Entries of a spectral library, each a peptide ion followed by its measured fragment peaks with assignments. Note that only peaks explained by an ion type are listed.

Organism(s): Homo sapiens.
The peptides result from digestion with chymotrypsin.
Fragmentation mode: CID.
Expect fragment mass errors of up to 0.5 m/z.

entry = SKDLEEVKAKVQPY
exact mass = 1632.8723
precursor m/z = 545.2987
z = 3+
# mass,relative abundance %,assignment
216.2,7,b2+
279.2,35,y2+
334.2,10,b9+++
417.3,7,y7++
466.9,45,y8++
485.1,10,b13+++
522.5,14,y9-H2O++
531.4,10,y9++
539.4,10,p-H2O+++
555.3,5,b5-H2O+
573.3,5,b5+
596.0,4,y10++
614.5,4,b11++
634.5,4,y5+
652.5,19,y11++
669.8,11,b12-H2O++ or b12-NH3++
678.5,56,b12++
702.3,22,b6+
703.3,6,b6+ 13C
705.4,23,y6+
706.4,5,y6+ 13C
709.9,100,y12++
783.4,5,b7-H2O+
801.4,10,b7+
833.5,6,y7+
$$$$
Conf.: 0.99

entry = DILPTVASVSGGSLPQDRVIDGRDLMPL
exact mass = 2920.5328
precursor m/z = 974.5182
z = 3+
# mass,relative abundance %,assignment
621.4,2,b6-H2O+
639.4,3,b6+
801.5,8,y7+
802.4,2,y7+ 13C
813.2,13,y14++
855.1,10,b25+++ or y25-H2O+++
861.1,100,y25+++
869.7,5,y15++
878.4,4,b9-H2O+
879.5,3,b9-H2O+ 13C
896.5,4,b9+
898.8,39,y26+++ or b26+++
1013.8,30,y19++
1063.0,4,y20++
1106.8,17,y21++
1142.4,35,y22++
1167.7,2,b23++
1191.9,5,y23++
1242.4,4,y24++
1282.0,9,b25++ or y25-H2O++
1291.0,79,y25++
1347.5,72,y26++ or b26++
$$$$
Conf.: 0.99

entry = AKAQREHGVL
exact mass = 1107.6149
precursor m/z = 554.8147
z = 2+
# mass,relative abundance %,assignment
200.2,2,b2+
425.4,6,y4+
439.6,17,b8++
455.4,10,y8++
489.5,100,b9++
519.3,7,y9++
537.3,17,b5-H2O+
546.0,54,p-H2O++
684.4,8,b6+
710.5,3,y6+
821.5,8,b7+
822.5,2,b7+ 13C
838.5,4,y7+
909.5,18,y8+
910.4,4,y8+ 13C
$$$$
Conf.: 0.99

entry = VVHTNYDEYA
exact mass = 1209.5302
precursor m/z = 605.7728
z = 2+
# mass,relative abundance %,assignment
253.2,25,y2+
364.2,3,y3-H2O+
480.0,12,b8++
497.2,8,y4+
498.2,2,y4+ 13C
547.2,33,y9-H2O++
551.4,3,b5+
561.3,100,b9++
596.8,12,p-H2O++
714.4,11,b6+
715.4,6,b6+ 13C
829.4,13,b7+
830.4,9,b7+ 13C
941.5,3,b8-NH3+
958.5,89,b8+
959.4,64,b8+ 13C
1121.5,5,b9+
$$$$
Conf.: 0.99